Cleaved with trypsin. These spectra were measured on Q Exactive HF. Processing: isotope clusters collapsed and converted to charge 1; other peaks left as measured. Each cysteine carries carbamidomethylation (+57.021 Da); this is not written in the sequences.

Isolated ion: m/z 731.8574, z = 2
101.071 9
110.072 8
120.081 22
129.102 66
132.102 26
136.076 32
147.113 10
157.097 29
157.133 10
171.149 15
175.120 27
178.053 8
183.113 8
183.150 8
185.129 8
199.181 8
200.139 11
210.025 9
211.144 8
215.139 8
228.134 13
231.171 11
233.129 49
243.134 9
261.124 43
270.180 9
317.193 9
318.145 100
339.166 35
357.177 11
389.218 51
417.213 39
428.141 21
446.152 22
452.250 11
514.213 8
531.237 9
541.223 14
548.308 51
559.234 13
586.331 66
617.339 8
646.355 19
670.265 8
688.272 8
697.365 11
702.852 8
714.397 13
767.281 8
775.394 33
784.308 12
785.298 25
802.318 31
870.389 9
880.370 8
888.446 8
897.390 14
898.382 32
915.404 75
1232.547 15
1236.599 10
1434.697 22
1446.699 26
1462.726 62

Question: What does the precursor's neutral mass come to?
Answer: 1461.700 Da, found by subtracting 1.00728 from the m/z and multiplying the difference by 2.

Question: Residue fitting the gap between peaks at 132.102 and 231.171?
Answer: The residue matching the gap of 99.069 is valine (V), residue mass 99.068.

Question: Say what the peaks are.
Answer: {"318.145": "internal-PYG", "915.404": "b9", "548.308": "y5", "417.213": "internal-PYGV", "339.166": "internal-IEN-H2O", "136.076": "Imm-Y", "898.382": "b9-NH3", "802.318": "b8", "132.102": "y1", "785.298": "b8-NH3", "446.152": "b5", "428.141": "b5-H2O", "1232.547": "b12", "541.223": "b6-H2O", "897.390": "b9-H2O", "559.234": "b6", "784.308": "b8-H2O", "231.171": "y2", "357.177": "internal-IEN", "531.237": "a6", "270.180": "y3-H2O", "688.272": "b7", "670.265": "b7-H2O"}

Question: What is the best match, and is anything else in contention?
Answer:
  TGDGDIENIPYGVL (99%)

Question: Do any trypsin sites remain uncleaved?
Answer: None were missed.

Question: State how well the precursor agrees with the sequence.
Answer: The m/z calculates to 731.8566, so the error is +1.0 ppm.